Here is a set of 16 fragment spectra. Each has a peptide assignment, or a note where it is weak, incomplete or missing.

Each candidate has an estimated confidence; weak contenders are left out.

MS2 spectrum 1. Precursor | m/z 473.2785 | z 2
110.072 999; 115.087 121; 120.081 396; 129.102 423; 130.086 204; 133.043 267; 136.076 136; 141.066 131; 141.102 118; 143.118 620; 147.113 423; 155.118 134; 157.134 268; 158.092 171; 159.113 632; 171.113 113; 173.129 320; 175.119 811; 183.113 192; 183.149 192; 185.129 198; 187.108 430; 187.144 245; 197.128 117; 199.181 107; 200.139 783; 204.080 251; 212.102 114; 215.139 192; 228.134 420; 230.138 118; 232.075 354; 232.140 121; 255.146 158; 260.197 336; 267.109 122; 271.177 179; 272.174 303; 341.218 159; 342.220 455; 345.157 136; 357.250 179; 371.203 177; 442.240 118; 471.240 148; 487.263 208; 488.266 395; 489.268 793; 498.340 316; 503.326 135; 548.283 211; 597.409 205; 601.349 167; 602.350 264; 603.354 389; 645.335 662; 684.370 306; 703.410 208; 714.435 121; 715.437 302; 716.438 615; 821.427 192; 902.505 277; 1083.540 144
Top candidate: GTAIM(+15.99)VPLK
Confidence: about even, 50%
Lower-ranked matches: KNKW(+31.99)LPK, less likely, 5%; another sequence or form, about even, 45%
Peaks accounted for for the leading candidate:
129.102 → y(1)-H2O
130.086 → y(1)-NH3
141.066 → b(2)-H2O
147.113 → y(1)
212.102 → b(3)-H2O
260.197 → y(2)
357.250 → y(3)
603.354 → y(5)
716.438 → y(6)

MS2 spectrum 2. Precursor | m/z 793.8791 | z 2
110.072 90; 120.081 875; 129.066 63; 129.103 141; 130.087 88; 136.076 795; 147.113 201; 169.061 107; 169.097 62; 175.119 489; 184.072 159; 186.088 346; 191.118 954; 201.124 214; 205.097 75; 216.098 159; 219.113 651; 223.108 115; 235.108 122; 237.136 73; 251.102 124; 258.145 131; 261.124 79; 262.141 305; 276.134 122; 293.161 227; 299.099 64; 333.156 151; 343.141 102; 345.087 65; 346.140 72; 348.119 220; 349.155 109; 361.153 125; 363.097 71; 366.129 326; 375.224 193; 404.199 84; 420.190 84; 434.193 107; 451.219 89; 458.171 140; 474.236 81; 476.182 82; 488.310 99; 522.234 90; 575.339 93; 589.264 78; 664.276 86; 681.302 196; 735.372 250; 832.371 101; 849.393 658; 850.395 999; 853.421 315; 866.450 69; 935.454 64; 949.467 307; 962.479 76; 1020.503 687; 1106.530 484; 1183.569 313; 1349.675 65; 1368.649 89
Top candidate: AFGQYAVDC(+57.02)SLIDK
Confidence: almost certain, 99%
Chemical formula: C70H107N17O23S
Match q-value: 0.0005
Peaks accounted for:
120.081 → immonium F
129.103 → y(1)-H2O
130.087 → y(1)-NH3
136.076 → immonium Y
147.113 → y(1)
186.088 → GQ internal
191.118 → a(2)
201.124 → SL internal
205.097 → FG internal
219.113 → b(2)
235.108 → YA internal
262.141 → y(2)
276.134 → b(3)
333.156 → FGQ internal
343.141 → C(+57.02)SL-H2O internal
345.087 → DC(+57.02)S-H2O internal
361.153 → C(+57.02)SL internal
363.097 → DC(+57.02)S internal
375.224 → y(3)
420.190 → GQYA internal
474.236 → C(+57.02)SLI internal
476.182 → DC(+57.02)SL internal
488.310 → y(4)
575.339 → y(5)
735.372 → y(6)
850.395 → y(7)
949.467 → y(8)
1020.503 → y(9)
1183.569 → y(10)
1368.649 → y(12)

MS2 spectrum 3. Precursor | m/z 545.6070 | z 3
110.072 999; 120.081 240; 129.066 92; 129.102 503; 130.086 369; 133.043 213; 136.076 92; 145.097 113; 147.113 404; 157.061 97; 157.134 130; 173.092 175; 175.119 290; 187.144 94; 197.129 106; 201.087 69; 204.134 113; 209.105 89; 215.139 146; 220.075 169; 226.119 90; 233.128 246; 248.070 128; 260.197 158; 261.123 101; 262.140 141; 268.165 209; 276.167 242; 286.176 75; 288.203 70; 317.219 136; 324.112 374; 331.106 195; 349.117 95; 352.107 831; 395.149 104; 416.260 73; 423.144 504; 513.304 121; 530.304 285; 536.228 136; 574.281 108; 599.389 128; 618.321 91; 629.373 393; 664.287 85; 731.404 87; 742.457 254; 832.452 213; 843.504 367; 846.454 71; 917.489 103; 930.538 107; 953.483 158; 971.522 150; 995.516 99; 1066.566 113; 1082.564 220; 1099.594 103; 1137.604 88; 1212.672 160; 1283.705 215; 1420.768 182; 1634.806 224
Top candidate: C(+39.99)AHALQQIRPSQDK
Confidence: more likely than not, 70%
Lower-ranked matches: another sequence or form, less likely, 30%
Peaks accounted for:
110.072 → immonium H
129.102 → y(1)-H2O
130.086 → y(1)-NH3
147.113 → y(1)
262.140 → y(2)
324.112 → a(3)
352.107 → b(3)
395.149 → a(4)
423.144 → b(4)
536.228 → b(5)
574.281 → y(5)
664.287 → b(6)
971.522 → y(8)
1082.564 → y(9)-NH3
1099.594 → y(9)
1212.672 → y(10)
1283.705 → y(11)
1420.768 → y(12)
1634.806 → precursor

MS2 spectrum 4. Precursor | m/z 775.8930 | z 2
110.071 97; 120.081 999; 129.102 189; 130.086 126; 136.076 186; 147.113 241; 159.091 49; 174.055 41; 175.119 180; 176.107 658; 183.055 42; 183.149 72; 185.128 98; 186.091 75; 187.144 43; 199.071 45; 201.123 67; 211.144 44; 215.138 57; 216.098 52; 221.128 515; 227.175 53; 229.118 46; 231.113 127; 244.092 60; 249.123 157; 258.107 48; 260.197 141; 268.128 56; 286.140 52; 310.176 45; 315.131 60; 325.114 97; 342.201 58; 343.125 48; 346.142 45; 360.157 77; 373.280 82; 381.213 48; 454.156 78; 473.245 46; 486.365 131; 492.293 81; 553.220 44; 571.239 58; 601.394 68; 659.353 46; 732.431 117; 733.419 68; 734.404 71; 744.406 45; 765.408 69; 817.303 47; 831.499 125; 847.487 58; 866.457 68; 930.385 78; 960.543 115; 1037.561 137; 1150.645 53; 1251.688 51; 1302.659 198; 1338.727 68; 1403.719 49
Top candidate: FTSD(-18.01)ASEVMDLLLK
Confidence: more likely than not, 75%
Lower-ranked matches: FTS(-18.01)DASEVMDLLLK, less likely, 5%; FTSDAS(-18.01)EVMDLLLK, less likely, 5%; another sequence or form, less likely, 15%
Peaks accounted for for the leading candidate:
120.081 → immonium F
129.102 → y(1)-H2O
130.086 → y(1)-NH3
147.113 → y(1)
201.123 → EV-CO internal
221.128 → a(2)
227.175 → LL internal
229.118 → EV internal
231.113 → b(2)-H2O
249.123 → b(2)
260.197 → y(2)
342.201 → DLL internal
343.125 → SD(-18.01)AS internal
346.142 → VMD internal
360.157 → EVM internal
373.280 → y(3)
473.245 → MDLL internal
486.365 → y(4)
601.394 → y(5)
732.431 → y(6)
831.499 → y(7)
960.543 → y(8)
1302.659 → y(12)
1403.719 → y(13)

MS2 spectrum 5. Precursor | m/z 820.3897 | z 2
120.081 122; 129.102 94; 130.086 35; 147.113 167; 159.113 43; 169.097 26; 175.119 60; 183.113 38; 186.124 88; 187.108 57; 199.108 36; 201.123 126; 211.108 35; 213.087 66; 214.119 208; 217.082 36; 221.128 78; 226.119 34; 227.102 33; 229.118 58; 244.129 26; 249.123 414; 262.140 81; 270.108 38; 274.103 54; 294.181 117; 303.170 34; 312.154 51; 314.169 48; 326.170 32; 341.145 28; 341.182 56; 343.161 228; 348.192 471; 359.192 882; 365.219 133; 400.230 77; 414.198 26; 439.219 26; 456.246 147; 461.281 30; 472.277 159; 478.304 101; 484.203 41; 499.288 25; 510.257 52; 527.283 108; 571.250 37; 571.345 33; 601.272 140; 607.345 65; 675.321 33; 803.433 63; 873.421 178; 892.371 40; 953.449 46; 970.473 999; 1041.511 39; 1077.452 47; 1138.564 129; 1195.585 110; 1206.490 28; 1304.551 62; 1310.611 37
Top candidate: EVTDGPAPPTGW(+31.99)PQR
Confidence: highly likely, 90%
Chemical formula: C71H106N20O25
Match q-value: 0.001
Peaks accounted for:
175.119 → y(1)
201.123 → a(2)
211.108 → b(2)-H2O
226.119 → GPA internal
229.118 → b(2)
270.108 → DGP internal
274.103 → TDG internal
312.154 → b(3)-H2O
341.145 → DGPA internal
400.230 → y(3)
484.203 → b(5)-H2O
571.250 → PPTGW(+31.99) internal
601.272 → y(4)-NH3
675.321 → y(5)
873.421 → y(7)
953.449 → y(8)-NH3
970.473 → y(8)
1041.511 → y(9)
1138.564 → y(10)
1195.585 → y(11)
1310.611 → y(12)

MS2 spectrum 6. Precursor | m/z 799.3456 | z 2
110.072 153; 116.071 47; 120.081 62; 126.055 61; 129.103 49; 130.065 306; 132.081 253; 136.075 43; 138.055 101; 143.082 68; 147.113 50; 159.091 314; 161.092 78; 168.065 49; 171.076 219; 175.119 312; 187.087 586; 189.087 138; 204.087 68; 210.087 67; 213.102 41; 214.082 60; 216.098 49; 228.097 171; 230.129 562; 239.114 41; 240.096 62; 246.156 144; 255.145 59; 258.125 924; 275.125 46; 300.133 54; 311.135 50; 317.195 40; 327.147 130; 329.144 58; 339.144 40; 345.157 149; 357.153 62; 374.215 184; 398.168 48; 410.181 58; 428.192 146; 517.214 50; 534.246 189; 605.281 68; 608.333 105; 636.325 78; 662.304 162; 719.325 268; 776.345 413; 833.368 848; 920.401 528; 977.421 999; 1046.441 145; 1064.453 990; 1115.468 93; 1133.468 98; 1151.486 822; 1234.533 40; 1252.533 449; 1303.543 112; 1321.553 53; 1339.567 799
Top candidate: AWSTSSGSGGGGAC(+57.02)GAAR picked at isotope +1
Confidence: almost certain, 99%
Chemical formula: C62H97N23O25S
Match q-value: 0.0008
Peaks accounted for:
143.082 → AA internal
159.091 → immonium W
161.092 → ST-CO internal
171.076 → ST-H2O internal
175.119 → y(1)
189.087 → ST internal
230.129 → a(2)
246.156 → y(2)
258.125 → b(2)
317.195 → y(3)
327.147 → b(3)-H2O
345.157 → b(3)
374.215 → y(4)
428.192 → b(4)-H2O
517.214 → y(5)-NH3
534.246 → y(5)
605.281 → y(6)
662.304 → y(7)
719.325 → y(8)
776.345 → y(9)
833.368 → y(10)
920.401 → y(11)
977.421 → y(12)
1046.441 → y(13)-H2O
1064.453 → y(13)
1133.468 → y(14)-H2O
1151.486 → y(14)
1234.533 → y(15)-H2O
1252.533 → y(15)
1321.553 → y(16)-H2O
1339.567 → y(16)

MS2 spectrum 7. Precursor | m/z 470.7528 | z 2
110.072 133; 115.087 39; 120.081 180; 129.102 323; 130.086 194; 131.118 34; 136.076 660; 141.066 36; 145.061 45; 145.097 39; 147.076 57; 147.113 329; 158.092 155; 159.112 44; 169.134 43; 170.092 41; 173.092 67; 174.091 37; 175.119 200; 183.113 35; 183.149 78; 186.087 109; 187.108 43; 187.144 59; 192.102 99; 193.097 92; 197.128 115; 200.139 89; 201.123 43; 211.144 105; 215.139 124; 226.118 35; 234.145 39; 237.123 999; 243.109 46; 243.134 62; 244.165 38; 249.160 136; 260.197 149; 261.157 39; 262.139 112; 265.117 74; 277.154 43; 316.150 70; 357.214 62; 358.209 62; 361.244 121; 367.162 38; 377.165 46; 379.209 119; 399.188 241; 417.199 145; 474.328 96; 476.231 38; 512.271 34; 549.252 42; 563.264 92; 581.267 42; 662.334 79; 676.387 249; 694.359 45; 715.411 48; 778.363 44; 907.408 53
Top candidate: TYSDITIK
Confidence: almost certain, 98%
Chemical formula: C42H69N9O15
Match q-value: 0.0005
Peaks accounted for:
129.102 → y(1)-H2O
130.086 → y(1)-NH3
136.076 → immonium Y
147.113 → y(1)
237.123 → a(2)
260.197 → y(2)
265.117 → b(2)
316.150 → SDI internal
361.244 → y(3)
417.199 → SDIT internal
474.328 → y(4)
676.387 → y(6)

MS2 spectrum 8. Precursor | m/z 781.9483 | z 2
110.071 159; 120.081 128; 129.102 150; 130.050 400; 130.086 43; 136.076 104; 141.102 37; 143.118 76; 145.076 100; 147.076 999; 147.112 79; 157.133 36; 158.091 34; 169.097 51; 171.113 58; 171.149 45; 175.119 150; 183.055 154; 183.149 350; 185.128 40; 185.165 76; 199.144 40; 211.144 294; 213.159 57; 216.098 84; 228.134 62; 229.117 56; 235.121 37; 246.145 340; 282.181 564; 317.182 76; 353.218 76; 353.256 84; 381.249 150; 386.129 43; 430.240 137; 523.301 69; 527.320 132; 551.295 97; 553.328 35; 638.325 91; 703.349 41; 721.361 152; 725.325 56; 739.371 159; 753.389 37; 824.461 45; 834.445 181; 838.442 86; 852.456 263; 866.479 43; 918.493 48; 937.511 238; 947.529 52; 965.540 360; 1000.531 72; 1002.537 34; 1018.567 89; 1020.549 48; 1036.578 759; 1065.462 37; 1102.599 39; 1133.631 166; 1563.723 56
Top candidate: VVSQHSTILAPIAVQ
Confidence: almost certain, 99%
Chemical formula: C70H119N19O21
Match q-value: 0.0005
Peaks accounted for:
110.071 → immonium H
130.050 → y(1)-NH3
141.102 → AP-CO internal
143.118 → AV-CO internal
147.076 → y(1)
157.133 → LA-CO internal
169.097 → AP internal
171.113 → AV internal
171.149 → a(2)
183.149 → PI-CO internal
185.128 → LA internal
199.144 → b(2)
211.144 → PI internal
216.098 → SQ internal
228.134 → y(2)-H2O
229.117 → y(2)-NH3
246.145 → y(2)
282.181 → LAP internal
317.182 → y(3)
353.218 → APIA internal
381.249 → PIAV internal
523.301 → a(5)
527.320 → y(5)
551.295 → b(5)
638.325 → b(6)
721.361 → b(7)-H2O
739.371 → b(7)
824.461 → a(8)
834.445 → b(8)-H2O
852.456 → b(8)
947.529 → b(9)-H2O
965.540 → b(9)
1018.567 → b(10)-H2O
1036.578 → b(10)
1133.631 → b(11)

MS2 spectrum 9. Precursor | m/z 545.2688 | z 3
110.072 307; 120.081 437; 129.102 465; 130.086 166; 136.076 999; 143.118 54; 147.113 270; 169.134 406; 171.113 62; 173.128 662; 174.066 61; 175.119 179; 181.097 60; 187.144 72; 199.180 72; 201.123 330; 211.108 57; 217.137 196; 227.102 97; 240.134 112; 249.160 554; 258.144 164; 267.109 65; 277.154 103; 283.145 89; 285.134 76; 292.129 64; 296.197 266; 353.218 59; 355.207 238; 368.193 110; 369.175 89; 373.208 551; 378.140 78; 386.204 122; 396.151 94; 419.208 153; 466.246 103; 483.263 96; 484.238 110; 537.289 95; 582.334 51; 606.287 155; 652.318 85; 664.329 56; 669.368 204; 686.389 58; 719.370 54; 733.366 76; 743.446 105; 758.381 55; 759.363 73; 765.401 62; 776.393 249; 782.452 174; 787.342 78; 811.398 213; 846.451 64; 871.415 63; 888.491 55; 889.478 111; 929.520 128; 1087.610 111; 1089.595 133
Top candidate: LMEEHFISVQPM(+15.99)R picked at isotope +1
Confidence: less likely, 30%
Lower-ranked matches: another sequence or form, more likely than not, 70%
Peaks accounted for:
110.072 → immonium H
120.081 → immonium F
175.119 → y(1)
217.137 → a(2)
355.207 → y(3)-CH4SO
419.208 → y(3)
582.334 → y(5)-CH4SO
669.368 → y(6)-CH4SO
733.366 → y(6)
782.452 → y(7)-CH4SO
787.342 → b(6)
846.451 → y(7)
929.520 → y(8)-CH4SO

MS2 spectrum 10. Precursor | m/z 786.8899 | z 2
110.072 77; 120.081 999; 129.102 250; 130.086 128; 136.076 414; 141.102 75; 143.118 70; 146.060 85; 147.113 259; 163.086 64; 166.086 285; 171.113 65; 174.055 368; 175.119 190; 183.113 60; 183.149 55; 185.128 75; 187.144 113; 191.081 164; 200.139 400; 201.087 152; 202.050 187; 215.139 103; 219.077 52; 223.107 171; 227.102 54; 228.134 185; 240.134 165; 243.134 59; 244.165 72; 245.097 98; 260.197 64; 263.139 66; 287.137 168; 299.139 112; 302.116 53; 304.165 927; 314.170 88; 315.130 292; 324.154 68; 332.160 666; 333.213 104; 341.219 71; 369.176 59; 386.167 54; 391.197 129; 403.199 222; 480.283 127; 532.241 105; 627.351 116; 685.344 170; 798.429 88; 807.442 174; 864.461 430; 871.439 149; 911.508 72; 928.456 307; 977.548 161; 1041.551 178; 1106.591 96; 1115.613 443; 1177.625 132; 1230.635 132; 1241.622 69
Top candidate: W(+31.99)LAELGPM(+15.99)FFSVK
Confidence: highly likely, 85%
Lower-ranked matches: another sequence or form, less likely, 15%
Chemical formula: C75H109N15O20S
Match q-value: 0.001
Peaks accounted for:
120.081 → immonium F
129.102 → y(1)-H2O
130.086 → y(1)-NH3
147.113 → y(1)
191.081 → a(1)
302.116 → GPM(+15.99) internal
304.165 → a(2)
314.170 → LAE internal
332.160 → b(2)
333.213 → y(3)
403.199 → b(3)
480.283 → y(4)
532.241 → b(4)
627.351 → y(5)
807.442 → y(7)-CH4SO
864.461 → y(8)-CH4SO
871.439 → y(7)
928.456 → y(8)
977.548 → y(9)-CH4SO
1041.551 → y(9)
1106.591 → y(10)-CH4SO
1177.625 → y(11)-CH4SO
1241.622 → y(11)

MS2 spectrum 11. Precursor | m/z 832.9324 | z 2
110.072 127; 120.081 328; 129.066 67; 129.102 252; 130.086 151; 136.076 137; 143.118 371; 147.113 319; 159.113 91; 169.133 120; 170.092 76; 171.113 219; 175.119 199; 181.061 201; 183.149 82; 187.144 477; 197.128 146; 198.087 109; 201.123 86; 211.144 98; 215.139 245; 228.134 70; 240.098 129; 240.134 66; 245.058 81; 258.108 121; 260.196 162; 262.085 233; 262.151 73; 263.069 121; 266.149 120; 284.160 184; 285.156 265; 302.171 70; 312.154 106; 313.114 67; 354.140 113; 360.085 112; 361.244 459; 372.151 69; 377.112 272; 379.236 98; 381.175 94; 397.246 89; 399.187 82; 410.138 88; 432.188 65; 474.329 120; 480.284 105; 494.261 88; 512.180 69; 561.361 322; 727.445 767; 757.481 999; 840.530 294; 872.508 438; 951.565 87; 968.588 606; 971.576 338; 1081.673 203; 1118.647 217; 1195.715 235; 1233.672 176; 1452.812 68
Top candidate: GLNM(+15.99)DFVDPVSITLK
Confidence: almost certain, 99%
Chemical formula: C74H121N17O24S
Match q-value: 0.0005
Peaks accounted for:
120.081 → immonium F
129.102 → y(1)-H2O
130.086 → y(1)-NH3
143.118 → a(2)
147.113 → y(1)
171.113 → b(2)
260.196 → y(2)
266.149 → PVS-H2O internal
284.160 → PVS internal
285.156 → b(3)
302.171 → SIT internal
312.154 → VDP internal
361.244 → y(3)
377.112 → NM(+15.99)D internal
397.246 → PVSI internal
399.187 → DPVS internal
410.138 → M(+15.99)DF internal
432.188 → b(4)
474.329 → y(4)
561.361 → y(5)
757.481 → y(7)
872.508 → y(8)
971.576 → y(9)
1118.647 → y(10)
1233.672 → y(11)

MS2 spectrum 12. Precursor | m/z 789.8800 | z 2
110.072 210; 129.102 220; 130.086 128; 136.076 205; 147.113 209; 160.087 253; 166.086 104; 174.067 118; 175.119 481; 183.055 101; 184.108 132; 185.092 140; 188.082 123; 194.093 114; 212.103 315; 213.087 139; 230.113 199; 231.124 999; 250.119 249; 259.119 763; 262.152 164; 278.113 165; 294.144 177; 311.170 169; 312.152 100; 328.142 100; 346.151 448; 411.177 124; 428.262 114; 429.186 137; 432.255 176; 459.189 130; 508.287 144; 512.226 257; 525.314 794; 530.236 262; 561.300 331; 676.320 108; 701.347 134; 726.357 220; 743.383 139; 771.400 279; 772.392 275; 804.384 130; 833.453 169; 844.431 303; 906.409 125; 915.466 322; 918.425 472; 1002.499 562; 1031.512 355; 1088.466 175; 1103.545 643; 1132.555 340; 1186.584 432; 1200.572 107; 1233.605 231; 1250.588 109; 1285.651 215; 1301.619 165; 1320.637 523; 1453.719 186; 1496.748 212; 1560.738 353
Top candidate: QTVM(+15.99)TSATW(+31.99)PPGVR
Confidence: highly likely, 90%
Chemical formula: C67H107N19O23S
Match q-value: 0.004
Peaks accounted for:
175.119 → y(1)
212.103 → b(2)-H2O
213.087 → b(2)-NH3
230.113 → b(2)
311.170 → b(3)-H2O
312.152 → b(3)-NH3
428.262 → y(4)
459.189 → b(4)-NH3
508.287 → y(5)-NH3
525.314 → y(5)
726.357 → y(6)-NH3
743.383 → y(6)
844.431 → y(7)
915.466 → y(8)
1002.499 → y(9)
1103.545 → y(10)
1186.584 → y(11)-CH4SO
1250.588 → y(11)
1285.651 → y(12)-CH4SO

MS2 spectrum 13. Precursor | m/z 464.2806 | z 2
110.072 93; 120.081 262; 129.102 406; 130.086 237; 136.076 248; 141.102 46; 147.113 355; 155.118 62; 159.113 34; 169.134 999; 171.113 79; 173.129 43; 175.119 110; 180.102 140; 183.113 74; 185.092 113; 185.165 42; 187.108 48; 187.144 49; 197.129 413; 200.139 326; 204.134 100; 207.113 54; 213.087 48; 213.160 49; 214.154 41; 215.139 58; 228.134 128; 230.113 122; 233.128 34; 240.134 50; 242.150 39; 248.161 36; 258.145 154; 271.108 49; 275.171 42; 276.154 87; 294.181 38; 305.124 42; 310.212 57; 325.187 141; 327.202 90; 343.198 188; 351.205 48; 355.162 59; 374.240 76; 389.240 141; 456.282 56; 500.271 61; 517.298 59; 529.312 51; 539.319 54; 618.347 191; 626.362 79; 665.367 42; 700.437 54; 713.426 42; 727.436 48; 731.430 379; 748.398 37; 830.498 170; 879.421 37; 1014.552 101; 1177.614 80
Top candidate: PVLTQLEK
Confidence: almost certain, 99%
Chemical formula: C42H74N10O13
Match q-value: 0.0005
Peaks accounted for:
129.102 → y(1)-H2O
130.086 → y(1)-NH3
147.113 → y(1)
169.134 → a(2)
185.165 → VL-CO internal
187.144 → LT-CO internal
197.129 → b(2)
213.160 → VL internal
214.154 → QL-CO internal
215.139 → LT internal
230.113 → TQ internal
242.150 → QL internal
258.145 → y(2)-H2O
276.154 → y(2)
310.212 → b(3)
325.187 → LTQ-H2O internal
343.198 → LTQ internal
389.240 → y(3)
456.282 → LTQL internal
500.271 → y(4)-NH3
517.298 → y(4)
539.319 → b(5)
618.347 → y(5)
713.426 → y(6)-H2O
731.430 → y(6)
830.498 → y(7)

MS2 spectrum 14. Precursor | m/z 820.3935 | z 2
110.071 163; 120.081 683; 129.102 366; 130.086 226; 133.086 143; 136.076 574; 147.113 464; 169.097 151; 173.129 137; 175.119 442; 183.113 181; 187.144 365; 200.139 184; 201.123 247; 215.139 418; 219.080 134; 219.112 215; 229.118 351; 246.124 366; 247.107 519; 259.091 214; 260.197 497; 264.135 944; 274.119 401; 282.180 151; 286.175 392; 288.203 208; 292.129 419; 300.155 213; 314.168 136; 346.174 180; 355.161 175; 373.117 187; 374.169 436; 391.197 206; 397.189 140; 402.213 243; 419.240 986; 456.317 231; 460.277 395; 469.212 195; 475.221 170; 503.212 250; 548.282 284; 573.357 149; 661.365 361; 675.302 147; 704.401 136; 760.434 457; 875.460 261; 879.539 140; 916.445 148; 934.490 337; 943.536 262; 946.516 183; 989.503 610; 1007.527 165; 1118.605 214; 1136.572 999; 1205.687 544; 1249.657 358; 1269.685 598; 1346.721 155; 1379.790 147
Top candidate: GDMSLFNDVLEPFR
Confidence: almost certain, 99%
Chemical formula: C73H110N18O23S
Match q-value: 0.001
Peaks accounted for:
120.081 → immonium F
175.119 → y(1)
373.117 → b(4)-H2O
374.169 → EPF internal
402.213 → y(3)-NH3
419.240 → y(3)
548.282 → y(4)
661.365 → y(5)
760.434 → y(6)
875.460 → y(7)
989.503 → y(8)
1136.572 → y(9)
1249.657 → y(10)

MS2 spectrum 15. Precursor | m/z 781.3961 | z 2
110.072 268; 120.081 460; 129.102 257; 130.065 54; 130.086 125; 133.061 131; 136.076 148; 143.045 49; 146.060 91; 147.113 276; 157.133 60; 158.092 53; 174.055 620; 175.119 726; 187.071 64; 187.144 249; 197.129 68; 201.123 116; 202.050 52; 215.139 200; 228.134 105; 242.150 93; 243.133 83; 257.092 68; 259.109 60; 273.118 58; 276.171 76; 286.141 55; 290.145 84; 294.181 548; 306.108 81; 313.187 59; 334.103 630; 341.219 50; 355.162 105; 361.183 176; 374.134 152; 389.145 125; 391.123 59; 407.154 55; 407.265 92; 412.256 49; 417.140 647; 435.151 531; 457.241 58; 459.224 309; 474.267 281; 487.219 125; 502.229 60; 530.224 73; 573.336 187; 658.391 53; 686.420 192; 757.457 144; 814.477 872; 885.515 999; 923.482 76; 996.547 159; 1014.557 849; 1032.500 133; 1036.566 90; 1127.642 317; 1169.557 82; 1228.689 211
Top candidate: DW(+31.99)TLEAGALVLADR
Confidence: highly likely, 90%
Chemical formula: C68H108N18O24
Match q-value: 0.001
Peaks accounted for:
158.092 → y(1)-NH3
175.119 → y(1)
187.071 → AD internal
187.144 → TL-CO internal
197.129 → TL-H2O internal
215.139 → TL internal
242.150 → GAL internal
243.133 → LE internal
273.118 → y(2)-NH3
290.145 → y(2)
306.108 → a(2)
313.187 → AGAL internal
334.103 → b(2)
341.219 → GALV internal
361.183 → y(3)
407.154 → a(3)
417.140 → b(3)-H2O
435.151 → b(3)
457.241 → y(4)-NH3
474.267 → y(4)
530.224 → b(4)-H2O
573.336 → y(5)
686.420 → y(6)
757.457 → y(7)
814.477 → y(8)
885.515 → y(9)
996.547 → y(10)-H2O
1014.557 → y(10)
1127.642 → y(11)
1228.689 → y(12)

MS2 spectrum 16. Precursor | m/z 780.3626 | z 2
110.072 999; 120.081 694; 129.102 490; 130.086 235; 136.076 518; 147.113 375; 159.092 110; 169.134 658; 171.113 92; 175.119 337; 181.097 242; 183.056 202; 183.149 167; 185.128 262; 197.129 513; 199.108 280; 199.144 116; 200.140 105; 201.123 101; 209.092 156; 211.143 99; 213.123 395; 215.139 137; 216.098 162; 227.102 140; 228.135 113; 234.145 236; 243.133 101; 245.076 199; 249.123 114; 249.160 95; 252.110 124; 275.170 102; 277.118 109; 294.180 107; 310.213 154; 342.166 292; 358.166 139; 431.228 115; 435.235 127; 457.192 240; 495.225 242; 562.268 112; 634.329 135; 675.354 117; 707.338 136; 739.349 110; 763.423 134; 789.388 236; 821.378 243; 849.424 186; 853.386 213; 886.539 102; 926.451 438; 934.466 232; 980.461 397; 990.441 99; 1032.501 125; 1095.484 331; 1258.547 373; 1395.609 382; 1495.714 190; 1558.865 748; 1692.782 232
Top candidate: (+27.99)-AIEDIHNLMNM(+15.99)SK
Confidence: more likely than not, 75%
Lower-ranked matches: (+27.99)-AIEDIHNLM(+15.99)NMSK, less likely, 10%; another sequence or form, less likely, 15%
Peaks accounted for for the leading candidate:
110.072 → immonium H
129.102 → y(1)-H2O
130.086 → y(1)-NH3
147.113 → y(1)
185.128 → a(2)
213.123 → b(2)
234.145 → y(2)
342.166 → b(3)
431.228 → y(4)-CH4SO
457.192 → b(4)
495.225 → y(4)
562.268 → y(5)-CH4SO
675.354 → y(6)-CH4SO
707.338 → b(6)
739.349 → y(6)
789.388 → y(7)-CH4SO
821.378 → b(7)
853.386 → y(7)
926.451 → y(8)-CH4SO
934.466 → b(8)
990.441 → y(8)
1395.609 → b(12)-H2O

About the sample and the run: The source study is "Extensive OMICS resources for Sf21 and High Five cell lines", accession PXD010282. Organisms in this study: Spodoptera frugiperda and Trichoplusia ni. Digestion was done with trypsin. Peaks come from MaxQuant's processed lists, in which most multiply charged fragments are given as 1+.